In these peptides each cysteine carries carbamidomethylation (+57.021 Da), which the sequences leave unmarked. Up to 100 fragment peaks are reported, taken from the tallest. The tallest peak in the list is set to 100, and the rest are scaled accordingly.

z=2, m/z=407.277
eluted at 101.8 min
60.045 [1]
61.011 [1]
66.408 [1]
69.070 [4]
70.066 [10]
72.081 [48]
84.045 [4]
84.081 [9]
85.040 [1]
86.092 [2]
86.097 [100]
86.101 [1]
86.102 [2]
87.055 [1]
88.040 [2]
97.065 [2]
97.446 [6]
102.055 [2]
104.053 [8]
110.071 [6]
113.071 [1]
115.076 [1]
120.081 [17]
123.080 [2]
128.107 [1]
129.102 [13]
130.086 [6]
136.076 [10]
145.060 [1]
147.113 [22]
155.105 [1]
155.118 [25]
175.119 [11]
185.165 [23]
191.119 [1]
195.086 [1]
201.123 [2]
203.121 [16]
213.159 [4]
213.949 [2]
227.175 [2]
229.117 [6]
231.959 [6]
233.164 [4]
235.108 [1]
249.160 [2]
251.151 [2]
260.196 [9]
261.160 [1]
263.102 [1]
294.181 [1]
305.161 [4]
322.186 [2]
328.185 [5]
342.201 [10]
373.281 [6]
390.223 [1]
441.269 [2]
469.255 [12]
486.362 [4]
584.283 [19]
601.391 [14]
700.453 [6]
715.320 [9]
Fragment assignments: 147.113 y1 +K | 260.196 y2 +L | 373.281 y3 +L | 486.362 y4 +I | 601.391 y5 +D | 700.453 y6 +V | 213.159 b2 +IV | 328.185 b3 +D | 441.269 b4 +I | 129.102 y1-18 | 130.086 y1-17 | 185.165 a2 | 201.123 internal DI-28 | 227.175 internal IL | 229.117 internal DI | 342.201 internal DIL | 72.081 imm. V | 84.081 imm. K-17 | 86.097 imm. L/I | 88.040 imm. D
Best match: IVDILLK
Probability: 99%
Mods: none
Theoretical neutral mass: 812.5371 Da
Share of listed intensity explained: 58%
Cleavages seen: 6 of 6
Observed mass: 812.539 Da
Residues the ladder does not order: none

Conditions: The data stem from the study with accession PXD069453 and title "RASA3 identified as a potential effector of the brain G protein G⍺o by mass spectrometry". Sample: Mus musculus. Sample details: material: whole brain lysate immunoprecipitate; treatment: anti-Gαo IP, GDP; dose: 100 µM nucleotide; extract: gel plug in-gel tryptic digest. For digestion, trypsin was used. Mass spectrometer Q Exactive Plus, fragmentation HCD.